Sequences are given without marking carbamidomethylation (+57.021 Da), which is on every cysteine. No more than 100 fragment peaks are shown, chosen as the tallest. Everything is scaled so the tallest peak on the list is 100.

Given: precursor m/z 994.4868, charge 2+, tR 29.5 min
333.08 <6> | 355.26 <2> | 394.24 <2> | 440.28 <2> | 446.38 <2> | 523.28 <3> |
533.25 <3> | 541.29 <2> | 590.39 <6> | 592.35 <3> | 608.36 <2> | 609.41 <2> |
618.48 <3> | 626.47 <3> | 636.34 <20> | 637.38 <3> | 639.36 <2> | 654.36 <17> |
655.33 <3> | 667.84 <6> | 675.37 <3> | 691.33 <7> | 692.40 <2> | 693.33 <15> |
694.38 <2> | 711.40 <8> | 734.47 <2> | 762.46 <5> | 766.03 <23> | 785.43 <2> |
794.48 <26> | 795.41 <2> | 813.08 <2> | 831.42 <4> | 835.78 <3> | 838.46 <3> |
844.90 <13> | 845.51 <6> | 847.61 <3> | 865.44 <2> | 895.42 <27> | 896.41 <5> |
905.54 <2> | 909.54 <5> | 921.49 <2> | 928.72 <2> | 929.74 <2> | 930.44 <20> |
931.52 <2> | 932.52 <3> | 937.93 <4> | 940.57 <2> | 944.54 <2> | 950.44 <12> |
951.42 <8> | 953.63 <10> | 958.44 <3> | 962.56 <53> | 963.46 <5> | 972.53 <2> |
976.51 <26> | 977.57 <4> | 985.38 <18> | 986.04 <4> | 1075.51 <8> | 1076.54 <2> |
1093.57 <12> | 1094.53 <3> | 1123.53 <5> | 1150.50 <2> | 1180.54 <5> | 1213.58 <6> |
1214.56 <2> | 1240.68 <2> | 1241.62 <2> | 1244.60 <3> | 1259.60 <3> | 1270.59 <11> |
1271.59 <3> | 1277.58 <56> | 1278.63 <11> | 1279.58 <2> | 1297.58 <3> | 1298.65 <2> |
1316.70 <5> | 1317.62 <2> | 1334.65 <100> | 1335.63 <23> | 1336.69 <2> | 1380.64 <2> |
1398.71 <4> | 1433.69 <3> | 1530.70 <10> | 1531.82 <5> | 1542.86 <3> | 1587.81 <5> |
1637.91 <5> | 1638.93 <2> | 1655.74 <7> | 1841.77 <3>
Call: GETGPVLGPGEVGM(+15.99)TGSIGEK, 75%
Precursor neutral mass: 1986.959 Da
Fragment ions: 333.08 -> y3, 446.38 -> y4, 523.28 -> b6-H2O, 533.25 -> y5, 541.29 -> b6, 590.39 -> y6, 626.47 -> a7, 636.34 -> b7-H2O, 639.36 -> y13++, 654.36 -> b7, 655.33 -> b7 isotope, 667.84 -> y14++, 691.33 -> y7, 692.40 -> y7 isotope, 693.33 -> b8-H2O, 711.40 -> b8, 838.46 -> y8, 865.44 -> b10, 895.42 -> y9, 896.41 -> y9 isotope, 976.51 -> b11-H2O or y10-H2O, 985.38 -> precursor-H2O++, 1075.51 -> b12-H2O, 1076.54 -> b12-H2O isotope, 1093.57 -> b12, 1094.53 -> b12 isotope, 1123.53 -> y11, 1150.50 -> b13, 1180.54 -> y12, 1259.60 -> y13-H2O, 1277.58 -> y13, 1278.63 -> y13 isotope, 1297.58 -> b14, 1298.65 -> b14 isotope, 1316.70 -> y14-H2O, 1334.65 -> y14, 1335.63 -> y14 isotope, 1380.64 -> b15-H2O, 1398.71 -> b15, 1542.86 -> b17, 1637.91 -> b18-H2O, 1638.93 -> b18-H2O isotope, 1655.74 -> b18, 1841.77 -> b20

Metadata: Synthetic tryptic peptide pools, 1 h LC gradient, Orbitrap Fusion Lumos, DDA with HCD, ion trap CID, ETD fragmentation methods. Recorded for this sample: run type: standard; material: synthetic tryptic peptide pool. How were the ions fragmented? By CID. Fragments were measured at unit resolution, so match them within 0.5 m/z. Origin: chemical peptide synthesis.